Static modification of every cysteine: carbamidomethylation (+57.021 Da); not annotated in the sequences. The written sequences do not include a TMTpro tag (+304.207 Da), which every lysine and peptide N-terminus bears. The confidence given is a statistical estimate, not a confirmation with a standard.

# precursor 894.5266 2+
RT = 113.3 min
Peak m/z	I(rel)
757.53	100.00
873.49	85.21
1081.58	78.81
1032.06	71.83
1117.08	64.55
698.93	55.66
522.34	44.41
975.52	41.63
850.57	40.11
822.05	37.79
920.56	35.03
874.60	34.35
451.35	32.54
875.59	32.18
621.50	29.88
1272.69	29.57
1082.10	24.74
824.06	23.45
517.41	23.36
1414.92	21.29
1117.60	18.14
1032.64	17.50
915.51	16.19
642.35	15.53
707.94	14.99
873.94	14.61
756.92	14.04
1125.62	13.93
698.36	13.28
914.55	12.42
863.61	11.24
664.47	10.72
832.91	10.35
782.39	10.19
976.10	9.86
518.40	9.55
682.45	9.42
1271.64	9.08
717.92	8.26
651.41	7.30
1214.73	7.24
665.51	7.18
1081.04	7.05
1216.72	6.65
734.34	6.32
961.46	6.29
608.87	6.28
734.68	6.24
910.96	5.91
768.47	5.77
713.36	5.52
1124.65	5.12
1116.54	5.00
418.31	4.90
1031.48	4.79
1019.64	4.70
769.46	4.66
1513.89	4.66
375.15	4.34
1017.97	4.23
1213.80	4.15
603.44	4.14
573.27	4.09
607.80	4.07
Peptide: LVFPIPELSIVEGA - 0.60
Peak identities: 375.15 = y4, 418.31 = b1, 517.41 = b2, 518.40 = b2 isotope, 664.47 = b3, 914.55 = y9, 1124.65 = y11, 1213.80 = b8, 1271.64 = y12, 1272.69 = a9

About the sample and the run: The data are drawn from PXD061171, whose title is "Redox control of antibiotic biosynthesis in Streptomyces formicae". The sample analysed here came from Streptomyces formicae. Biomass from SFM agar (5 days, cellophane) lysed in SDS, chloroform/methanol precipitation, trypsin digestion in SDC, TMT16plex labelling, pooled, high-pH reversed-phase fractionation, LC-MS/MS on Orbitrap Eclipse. Conditions of this sample: material: whole-cell biomass; medium: SFM agar; time: 5 days growth. The enzyme used for digestion was trypsin. Note that the data were acquired on Orbitrap Eclipse with CID fragmentation. Fragment m/z values are accurate only to about 0.5.